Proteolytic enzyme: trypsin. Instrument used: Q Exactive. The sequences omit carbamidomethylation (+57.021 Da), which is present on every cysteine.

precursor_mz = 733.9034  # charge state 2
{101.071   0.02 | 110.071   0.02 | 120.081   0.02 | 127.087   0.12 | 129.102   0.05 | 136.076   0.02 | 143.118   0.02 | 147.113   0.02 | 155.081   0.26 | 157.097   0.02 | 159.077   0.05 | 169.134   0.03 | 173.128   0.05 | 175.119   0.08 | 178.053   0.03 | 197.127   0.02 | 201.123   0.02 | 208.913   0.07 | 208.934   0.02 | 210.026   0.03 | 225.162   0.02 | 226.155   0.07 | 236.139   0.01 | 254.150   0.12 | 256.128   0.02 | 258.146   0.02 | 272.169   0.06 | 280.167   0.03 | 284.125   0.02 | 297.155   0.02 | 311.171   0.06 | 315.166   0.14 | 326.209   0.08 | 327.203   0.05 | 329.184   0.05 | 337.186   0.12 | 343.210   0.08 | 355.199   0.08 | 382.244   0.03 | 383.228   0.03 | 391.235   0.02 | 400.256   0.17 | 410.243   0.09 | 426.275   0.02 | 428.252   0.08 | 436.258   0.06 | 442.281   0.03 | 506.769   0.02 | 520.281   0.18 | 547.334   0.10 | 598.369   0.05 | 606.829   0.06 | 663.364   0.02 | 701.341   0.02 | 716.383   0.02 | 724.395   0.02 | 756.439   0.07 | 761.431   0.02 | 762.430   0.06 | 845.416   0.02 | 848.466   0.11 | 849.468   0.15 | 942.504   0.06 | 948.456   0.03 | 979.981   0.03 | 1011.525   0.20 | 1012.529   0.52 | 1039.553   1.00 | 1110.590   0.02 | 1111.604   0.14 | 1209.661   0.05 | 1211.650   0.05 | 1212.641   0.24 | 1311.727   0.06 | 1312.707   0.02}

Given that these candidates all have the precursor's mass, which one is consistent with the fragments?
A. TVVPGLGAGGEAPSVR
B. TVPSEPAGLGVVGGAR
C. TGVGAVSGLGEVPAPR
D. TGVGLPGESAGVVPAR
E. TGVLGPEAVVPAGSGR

D, TGVGLPGESAGVVPAR.

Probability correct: 99%
Interpreted peaks: b2 = 159.08, y1 = 175.12, b3 = 258.15, internal PGE = 284.13, b4-H2O = 297.16, b4 = 315.17, internal GVGL = 327.20, y3 = 343.21, a5 = 400.26, b5-H2O = 410.24, b5 = 428.25, y4 = 442.28, y11 2+ = 520.28, y6 = 598.37, y8 = 756.44, y10 = 942.50, y11 = 1039.55, y13 = 1209.66
Probable co-eluting peptide: GPVTVYSVDKFPR [z=2] - b2 = 155.08, b3 = 254.15, b4 = 355.20, y4 = 547.33, y6 = 761.43, y7 = 848.47, y8 = 1011.53, y9 = 1110.59, y10 = 1211.65